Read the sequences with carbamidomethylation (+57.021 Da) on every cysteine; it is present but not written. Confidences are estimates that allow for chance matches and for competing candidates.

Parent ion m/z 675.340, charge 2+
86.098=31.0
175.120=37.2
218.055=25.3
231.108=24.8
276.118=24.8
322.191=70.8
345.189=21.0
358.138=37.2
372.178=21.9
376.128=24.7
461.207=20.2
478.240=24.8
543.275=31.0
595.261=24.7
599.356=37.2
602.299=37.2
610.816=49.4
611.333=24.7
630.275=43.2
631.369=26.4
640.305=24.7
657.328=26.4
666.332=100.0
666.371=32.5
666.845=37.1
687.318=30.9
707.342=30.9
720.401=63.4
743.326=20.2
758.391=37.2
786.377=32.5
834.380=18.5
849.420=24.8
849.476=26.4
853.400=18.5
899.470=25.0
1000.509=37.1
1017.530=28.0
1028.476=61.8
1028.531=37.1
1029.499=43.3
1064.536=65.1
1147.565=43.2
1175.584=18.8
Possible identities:
- ERTNEGVIEFR	99%
Mods: none
Molecular formula: C57H92N18O20
Intensity explained: 40%
Bonds covered: 8 of 10
Source protein: Serine/arginine-rich splicing factor 6 (SRSF6, Q13247)
Measured neutral mass: 1348.665 Da
Explained peaks: 86.098 immonium L/I; 175.120 y1; 322.191 y2; 602.299 y10-NH3^2; 610.816 y10^2; 630.275 b5; 666.332 prec-H2O^2; 687.318 b6; 720.401 y6; 786.377 b7; 899.470 b8; 1064.536 y9; 1175.584 b10

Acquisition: Species of origin: Homo sapiens. The sample: strain: 201B7 induced pluripotent stem cell line (passage 32); material: cell lysate tryptic digest. Enzymatic digestion was performed using trypsin. Spectrometer: TripleTOF 5600.